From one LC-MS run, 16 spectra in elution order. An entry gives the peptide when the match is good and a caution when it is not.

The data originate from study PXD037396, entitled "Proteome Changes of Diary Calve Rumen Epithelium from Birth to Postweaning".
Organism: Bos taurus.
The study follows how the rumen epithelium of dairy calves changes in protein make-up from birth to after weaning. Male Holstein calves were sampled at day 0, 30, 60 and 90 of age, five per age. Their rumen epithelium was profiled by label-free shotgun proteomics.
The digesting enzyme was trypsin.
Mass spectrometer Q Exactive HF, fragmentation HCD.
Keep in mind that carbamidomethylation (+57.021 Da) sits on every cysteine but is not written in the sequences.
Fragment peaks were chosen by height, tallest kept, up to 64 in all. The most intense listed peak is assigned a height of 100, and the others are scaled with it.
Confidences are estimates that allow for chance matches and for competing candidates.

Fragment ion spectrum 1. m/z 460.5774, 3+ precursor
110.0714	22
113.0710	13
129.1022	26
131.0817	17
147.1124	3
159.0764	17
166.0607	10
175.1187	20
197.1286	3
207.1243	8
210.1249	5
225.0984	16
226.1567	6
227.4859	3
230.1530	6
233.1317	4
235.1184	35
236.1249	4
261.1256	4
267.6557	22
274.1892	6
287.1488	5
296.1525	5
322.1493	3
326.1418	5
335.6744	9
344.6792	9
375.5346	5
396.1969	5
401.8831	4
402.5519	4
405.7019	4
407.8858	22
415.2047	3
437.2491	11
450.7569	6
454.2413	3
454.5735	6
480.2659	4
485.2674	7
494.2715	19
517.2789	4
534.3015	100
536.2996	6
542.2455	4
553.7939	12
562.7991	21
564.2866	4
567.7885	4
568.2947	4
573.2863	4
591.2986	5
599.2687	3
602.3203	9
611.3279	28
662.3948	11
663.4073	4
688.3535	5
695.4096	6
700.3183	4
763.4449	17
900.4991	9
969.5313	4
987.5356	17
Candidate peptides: unassigned

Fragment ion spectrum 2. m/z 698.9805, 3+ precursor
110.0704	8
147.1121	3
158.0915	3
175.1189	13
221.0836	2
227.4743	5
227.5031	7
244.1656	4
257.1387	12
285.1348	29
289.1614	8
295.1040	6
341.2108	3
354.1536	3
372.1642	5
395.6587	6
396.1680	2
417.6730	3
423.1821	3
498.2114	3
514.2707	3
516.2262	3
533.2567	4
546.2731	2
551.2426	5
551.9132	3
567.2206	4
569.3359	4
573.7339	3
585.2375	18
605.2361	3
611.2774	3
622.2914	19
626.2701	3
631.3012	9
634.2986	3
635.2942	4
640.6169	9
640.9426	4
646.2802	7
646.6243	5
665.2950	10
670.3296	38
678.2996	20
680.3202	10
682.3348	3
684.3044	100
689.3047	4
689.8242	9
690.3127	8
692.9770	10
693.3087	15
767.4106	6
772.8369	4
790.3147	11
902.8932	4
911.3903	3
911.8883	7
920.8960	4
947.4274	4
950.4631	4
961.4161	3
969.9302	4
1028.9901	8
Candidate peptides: unassigned

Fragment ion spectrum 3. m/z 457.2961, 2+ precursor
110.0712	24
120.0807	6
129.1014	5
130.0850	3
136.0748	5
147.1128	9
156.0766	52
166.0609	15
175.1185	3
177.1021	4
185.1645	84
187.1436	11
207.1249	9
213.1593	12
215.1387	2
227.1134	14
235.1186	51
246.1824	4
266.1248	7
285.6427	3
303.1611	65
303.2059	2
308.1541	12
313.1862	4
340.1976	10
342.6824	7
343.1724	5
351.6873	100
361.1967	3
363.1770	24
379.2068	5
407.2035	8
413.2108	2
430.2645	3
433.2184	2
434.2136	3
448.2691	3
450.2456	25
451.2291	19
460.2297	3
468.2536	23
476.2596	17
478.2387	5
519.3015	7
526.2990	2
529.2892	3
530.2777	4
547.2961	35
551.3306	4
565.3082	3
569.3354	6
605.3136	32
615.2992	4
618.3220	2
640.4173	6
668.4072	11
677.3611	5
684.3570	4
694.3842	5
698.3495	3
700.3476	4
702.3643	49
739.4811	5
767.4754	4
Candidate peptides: unknown

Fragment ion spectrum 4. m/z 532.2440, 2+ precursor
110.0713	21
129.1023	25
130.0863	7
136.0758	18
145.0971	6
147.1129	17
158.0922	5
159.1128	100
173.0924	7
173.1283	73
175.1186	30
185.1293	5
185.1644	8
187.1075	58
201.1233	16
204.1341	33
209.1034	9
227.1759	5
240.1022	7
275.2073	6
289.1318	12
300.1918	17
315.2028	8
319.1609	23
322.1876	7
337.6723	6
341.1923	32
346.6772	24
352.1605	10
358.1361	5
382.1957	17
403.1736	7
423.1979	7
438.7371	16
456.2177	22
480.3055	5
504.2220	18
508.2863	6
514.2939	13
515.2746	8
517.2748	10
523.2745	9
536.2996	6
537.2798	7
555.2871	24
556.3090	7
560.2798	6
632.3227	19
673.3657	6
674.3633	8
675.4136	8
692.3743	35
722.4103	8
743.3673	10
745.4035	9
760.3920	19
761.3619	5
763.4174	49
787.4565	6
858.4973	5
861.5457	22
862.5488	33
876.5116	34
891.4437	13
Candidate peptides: no reliable match

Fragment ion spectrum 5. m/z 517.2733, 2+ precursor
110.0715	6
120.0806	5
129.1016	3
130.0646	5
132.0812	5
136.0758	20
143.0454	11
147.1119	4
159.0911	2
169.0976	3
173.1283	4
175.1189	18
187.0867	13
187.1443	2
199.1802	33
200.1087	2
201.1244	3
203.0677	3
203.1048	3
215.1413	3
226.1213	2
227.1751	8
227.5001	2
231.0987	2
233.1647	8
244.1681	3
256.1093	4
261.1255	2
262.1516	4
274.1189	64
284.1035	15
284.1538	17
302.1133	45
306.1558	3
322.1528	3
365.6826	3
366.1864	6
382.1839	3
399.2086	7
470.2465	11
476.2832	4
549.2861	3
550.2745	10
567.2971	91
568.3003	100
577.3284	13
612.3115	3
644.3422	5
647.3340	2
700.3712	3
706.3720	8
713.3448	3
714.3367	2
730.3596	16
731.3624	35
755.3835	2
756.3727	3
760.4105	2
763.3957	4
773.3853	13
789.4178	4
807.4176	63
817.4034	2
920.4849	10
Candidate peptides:
#1 LFEQNVQR (confidence 55%)
#2 other (confidence 45%)
Assignments:
F immonium	120.08
y1	175.12
a2	233.16
y5	644.34
b6-NH3	714.34
b6	731.36
y6-H2O	755.38
y6-NH3	756.37
y6	773.39
Apparently also in the isolation window: DWYPAHSR (2+, m/z 516.24): y2 262.15, b2 302.11, y3 399.21, y4 470.25, y5 567.30, y6 730.36

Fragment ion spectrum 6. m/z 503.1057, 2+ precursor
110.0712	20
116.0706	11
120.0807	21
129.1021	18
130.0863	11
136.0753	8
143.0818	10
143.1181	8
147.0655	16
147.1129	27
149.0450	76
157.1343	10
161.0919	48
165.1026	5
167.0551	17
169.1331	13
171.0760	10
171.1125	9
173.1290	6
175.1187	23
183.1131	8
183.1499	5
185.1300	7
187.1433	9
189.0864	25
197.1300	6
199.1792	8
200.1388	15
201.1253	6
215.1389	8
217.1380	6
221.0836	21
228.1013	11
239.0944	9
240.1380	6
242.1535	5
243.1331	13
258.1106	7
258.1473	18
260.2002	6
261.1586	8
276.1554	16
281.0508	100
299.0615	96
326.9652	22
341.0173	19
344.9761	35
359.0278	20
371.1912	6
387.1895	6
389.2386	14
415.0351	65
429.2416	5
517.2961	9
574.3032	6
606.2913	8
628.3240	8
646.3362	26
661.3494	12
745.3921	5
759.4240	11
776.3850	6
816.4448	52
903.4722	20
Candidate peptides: no confident match

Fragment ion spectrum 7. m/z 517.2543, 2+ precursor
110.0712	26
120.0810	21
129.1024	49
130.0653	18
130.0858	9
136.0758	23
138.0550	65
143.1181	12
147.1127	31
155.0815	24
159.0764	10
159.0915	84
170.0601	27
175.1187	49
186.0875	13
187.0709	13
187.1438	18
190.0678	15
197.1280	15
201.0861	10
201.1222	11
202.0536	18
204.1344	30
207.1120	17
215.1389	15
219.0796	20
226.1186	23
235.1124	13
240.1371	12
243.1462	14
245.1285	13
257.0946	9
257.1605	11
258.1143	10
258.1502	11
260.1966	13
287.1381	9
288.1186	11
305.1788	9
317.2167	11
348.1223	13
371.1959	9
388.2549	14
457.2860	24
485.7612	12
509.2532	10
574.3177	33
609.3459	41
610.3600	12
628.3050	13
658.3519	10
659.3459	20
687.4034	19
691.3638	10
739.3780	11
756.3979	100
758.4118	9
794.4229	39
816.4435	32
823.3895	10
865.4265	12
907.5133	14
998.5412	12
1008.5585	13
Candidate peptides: none found

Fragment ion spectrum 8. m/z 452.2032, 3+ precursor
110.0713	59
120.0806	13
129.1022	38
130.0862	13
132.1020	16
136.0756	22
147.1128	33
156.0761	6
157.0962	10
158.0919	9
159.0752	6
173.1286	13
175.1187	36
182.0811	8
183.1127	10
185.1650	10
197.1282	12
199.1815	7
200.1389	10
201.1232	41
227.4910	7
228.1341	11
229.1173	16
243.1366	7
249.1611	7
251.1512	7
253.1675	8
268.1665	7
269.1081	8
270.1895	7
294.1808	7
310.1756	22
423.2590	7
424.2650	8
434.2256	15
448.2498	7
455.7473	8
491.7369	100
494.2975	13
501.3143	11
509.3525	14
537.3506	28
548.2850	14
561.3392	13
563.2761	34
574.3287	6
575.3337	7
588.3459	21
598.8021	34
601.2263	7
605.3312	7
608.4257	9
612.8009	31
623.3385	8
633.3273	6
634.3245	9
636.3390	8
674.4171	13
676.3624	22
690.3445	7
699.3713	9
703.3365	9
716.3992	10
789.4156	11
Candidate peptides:
#1 MMHSNMEALYK (confidence 98%)
Share of listed intensity explained: 23%
Taxon: Bos taurus
Stretches of unproven order: M1-N5
Assignments:
H immonium	110.07
y1-H2O	129.10
y1-NH3	130.09
Y immonium	136.08
y1	147.11
y2	310.18
y3	423.26
y4	494.30
b5	601.23
y5-H2O	605.33
y5	623.34
Apparently also in the isolation window: LRPGIVQSGGIVR (3+, m/z 451.28): y1 175.12, b4 424.27, y5 501.31, b5 537.35, y6 588.35, y7 716.40

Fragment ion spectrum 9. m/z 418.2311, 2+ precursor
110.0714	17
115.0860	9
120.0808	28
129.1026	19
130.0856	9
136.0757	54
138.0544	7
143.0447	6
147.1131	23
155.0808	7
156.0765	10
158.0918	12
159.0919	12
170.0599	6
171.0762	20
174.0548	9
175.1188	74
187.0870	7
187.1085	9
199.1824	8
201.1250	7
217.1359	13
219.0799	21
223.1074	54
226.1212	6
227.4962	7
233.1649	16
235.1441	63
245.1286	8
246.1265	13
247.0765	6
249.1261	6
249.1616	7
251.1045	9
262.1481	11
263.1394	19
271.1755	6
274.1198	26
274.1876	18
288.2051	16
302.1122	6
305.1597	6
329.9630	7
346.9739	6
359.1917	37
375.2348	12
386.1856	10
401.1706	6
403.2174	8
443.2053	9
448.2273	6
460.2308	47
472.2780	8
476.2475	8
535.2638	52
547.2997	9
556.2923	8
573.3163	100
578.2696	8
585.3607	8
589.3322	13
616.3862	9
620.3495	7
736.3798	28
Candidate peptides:
#1 VYLGPMR (confidence 90%)
Share of listed intensity explained: 41%
Taxon: Bos taurus
Stretches of unproven order: P5-M6
Assignments:
Y immonium	136.08
int(GP)	155.08
y1-NH3	158.09
y1	175.12
a2	235.14
b2-H2O	245.13
b2	263.14
y3-NH3	386.19
y3	403.22
y4-NH3	443.21
y4	460.23
y5-NH3	556.29
y5	573.32
y6	736.38

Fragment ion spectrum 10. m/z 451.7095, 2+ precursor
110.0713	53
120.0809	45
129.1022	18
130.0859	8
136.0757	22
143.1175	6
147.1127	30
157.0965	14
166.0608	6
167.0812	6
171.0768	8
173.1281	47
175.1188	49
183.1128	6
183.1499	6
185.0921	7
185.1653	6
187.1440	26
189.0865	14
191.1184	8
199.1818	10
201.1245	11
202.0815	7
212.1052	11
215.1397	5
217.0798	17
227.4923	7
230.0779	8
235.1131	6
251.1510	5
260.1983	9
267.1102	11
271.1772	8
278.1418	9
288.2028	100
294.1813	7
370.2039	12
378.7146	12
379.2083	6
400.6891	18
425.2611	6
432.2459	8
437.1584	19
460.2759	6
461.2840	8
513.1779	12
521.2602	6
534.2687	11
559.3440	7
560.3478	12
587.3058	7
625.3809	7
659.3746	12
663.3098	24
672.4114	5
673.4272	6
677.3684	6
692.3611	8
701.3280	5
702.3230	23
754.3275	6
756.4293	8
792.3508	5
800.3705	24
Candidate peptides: none found

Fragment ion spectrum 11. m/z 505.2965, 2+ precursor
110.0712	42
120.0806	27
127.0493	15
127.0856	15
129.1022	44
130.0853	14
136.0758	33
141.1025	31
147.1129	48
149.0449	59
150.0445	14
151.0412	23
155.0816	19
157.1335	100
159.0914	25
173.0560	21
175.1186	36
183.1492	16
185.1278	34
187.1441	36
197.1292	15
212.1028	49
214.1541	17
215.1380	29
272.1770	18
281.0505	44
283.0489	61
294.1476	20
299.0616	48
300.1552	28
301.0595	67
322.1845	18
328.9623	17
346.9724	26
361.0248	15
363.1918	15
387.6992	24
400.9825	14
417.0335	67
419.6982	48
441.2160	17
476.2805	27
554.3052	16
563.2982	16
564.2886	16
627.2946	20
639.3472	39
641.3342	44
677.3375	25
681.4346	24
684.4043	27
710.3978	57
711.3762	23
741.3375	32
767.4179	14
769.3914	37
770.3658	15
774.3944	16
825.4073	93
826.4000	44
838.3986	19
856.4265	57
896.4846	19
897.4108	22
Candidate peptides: not identified

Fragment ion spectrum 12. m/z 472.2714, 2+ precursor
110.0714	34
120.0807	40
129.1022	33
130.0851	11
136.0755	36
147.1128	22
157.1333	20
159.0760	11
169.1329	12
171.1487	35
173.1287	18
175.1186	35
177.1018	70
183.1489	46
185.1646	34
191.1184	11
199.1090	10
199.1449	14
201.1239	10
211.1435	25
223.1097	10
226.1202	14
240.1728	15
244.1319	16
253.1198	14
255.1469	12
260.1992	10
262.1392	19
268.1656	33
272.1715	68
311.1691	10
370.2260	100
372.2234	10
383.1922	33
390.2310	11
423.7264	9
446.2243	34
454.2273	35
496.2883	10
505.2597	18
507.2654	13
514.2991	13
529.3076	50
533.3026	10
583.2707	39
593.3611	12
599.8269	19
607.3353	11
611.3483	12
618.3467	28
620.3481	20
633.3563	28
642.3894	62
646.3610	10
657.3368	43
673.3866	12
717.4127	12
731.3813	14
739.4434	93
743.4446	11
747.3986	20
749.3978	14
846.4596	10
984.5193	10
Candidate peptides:
#1 FGKPELPR (confidence 75%)
#2 other (confidence 25%)
Assignments:
F immonium	120.08
y1	175.12
a2	177.10
y2-NH3	255.15
y2	272.17
y6++	370.23
y4-H2O	496.29
y4	514.30
y5	611.35
y6	739.44

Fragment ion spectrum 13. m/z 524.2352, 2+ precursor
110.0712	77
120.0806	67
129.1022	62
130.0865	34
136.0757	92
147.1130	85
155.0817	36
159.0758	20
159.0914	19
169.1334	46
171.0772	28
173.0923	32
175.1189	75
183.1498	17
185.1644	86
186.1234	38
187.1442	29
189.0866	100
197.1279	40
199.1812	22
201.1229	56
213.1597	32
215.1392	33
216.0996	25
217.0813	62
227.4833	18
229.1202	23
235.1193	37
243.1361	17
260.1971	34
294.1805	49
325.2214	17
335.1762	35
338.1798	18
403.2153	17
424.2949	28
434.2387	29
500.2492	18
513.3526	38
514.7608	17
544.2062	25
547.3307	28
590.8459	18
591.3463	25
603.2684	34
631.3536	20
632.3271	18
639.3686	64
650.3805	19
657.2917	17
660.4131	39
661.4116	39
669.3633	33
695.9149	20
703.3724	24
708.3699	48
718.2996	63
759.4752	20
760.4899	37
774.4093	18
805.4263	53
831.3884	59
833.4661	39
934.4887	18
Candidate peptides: unknown

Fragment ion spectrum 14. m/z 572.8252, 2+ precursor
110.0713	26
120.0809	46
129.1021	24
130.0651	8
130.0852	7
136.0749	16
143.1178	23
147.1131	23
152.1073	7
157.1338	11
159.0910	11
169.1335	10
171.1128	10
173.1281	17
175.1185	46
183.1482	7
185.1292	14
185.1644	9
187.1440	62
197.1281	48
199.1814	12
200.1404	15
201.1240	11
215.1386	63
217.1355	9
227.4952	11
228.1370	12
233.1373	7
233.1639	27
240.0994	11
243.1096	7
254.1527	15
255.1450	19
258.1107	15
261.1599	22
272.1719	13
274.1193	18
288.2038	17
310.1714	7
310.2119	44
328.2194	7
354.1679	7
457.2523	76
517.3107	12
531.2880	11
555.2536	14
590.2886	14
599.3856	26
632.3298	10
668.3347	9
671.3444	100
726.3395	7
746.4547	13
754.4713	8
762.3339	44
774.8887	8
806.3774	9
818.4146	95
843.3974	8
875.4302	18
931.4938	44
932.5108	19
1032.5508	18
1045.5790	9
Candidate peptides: not identified

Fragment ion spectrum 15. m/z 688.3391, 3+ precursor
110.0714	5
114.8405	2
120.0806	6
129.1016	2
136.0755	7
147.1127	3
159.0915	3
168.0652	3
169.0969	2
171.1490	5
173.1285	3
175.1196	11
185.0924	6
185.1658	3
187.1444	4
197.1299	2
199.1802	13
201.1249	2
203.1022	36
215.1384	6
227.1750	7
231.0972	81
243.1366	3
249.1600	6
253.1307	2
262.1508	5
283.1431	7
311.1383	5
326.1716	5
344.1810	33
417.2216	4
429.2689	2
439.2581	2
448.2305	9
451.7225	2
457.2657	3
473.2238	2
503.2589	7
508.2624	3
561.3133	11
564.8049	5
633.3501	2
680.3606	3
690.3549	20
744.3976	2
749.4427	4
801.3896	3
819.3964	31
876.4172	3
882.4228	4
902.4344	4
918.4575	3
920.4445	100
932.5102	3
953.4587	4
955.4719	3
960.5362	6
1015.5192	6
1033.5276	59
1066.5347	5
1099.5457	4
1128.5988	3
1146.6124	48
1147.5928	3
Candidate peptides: no confident match

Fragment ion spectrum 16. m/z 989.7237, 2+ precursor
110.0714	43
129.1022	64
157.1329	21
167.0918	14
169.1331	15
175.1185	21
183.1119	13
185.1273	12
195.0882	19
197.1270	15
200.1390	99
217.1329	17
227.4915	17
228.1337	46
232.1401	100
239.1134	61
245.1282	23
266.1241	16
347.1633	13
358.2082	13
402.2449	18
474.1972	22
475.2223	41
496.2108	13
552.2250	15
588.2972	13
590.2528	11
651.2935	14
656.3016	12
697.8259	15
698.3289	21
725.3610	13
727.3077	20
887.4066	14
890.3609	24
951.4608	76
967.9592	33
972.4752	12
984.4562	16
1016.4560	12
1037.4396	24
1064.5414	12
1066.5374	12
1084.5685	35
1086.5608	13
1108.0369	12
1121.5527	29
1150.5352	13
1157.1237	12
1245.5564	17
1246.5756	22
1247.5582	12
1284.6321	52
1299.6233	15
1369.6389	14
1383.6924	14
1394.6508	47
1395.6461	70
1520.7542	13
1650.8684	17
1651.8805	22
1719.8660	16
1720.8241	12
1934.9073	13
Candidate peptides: not identified